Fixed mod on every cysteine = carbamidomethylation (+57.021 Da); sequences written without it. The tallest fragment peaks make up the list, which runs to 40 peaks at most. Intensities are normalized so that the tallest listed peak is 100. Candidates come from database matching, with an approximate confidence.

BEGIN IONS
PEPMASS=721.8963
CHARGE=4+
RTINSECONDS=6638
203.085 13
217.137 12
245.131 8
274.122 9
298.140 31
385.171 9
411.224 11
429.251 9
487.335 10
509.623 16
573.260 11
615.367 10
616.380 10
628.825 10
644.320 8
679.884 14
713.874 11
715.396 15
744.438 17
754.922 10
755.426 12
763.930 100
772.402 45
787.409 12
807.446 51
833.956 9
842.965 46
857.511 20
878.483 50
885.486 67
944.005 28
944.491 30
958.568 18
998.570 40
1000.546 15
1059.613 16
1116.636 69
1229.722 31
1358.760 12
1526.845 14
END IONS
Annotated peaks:
  203.09 int(AM)
  217.14 int(LM-CO)
  245.13 int(LM)
  274.12 int(MAA)
  298.14 int(PAE)
  385.17 int(SPAE)
  411.22 int(PAEL)
  429.25 int(ILMA)
  487.34 y4
  509.62 y14^3
  615.37 y11^2
  616.38 y5
  679.88 y12^2
  715.40 y13^2
  744.44 y6
  754.92 y14-H2O^2
  755.43 y14-H2O^2+i
  763.93 y14^2
  772.40 b8
  807.45 y15^2
  833.96 y16-H2O^2
  842.97 y16^2
  857.51 y7
  878.48 y17^2
  885.49 b9
  944.01 y18^2
  958.57 y8
  998.57 b10
  1000.55 y19^2
  1059.61 y9
  1116.64 y10
  1229.72 y11
  1358.76 y12
  1526.85 y14
Proposed peptide: IKAMEAAGILMAASPAELGTTLQEALKR
Reliability: very strong, 99%
Modified residues: none | Formula: C125H218N34O39S2 | Monoisotopic mass: 2883.5562 Da | Intensity explained: 91% | Bonds covered: 17 of 27 | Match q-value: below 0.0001 | Organism: Myxococcus xanthus | Precursor neutral mass: 2883.556 Da | Order not fixed by the main ion series: I1-G8, A25-R28

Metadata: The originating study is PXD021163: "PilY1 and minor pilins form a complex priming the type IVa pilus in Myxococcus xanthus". Source organism: Myxococcus xanthus DK 1622. Digested with trypsin. The peptides were measured on Q Exactive.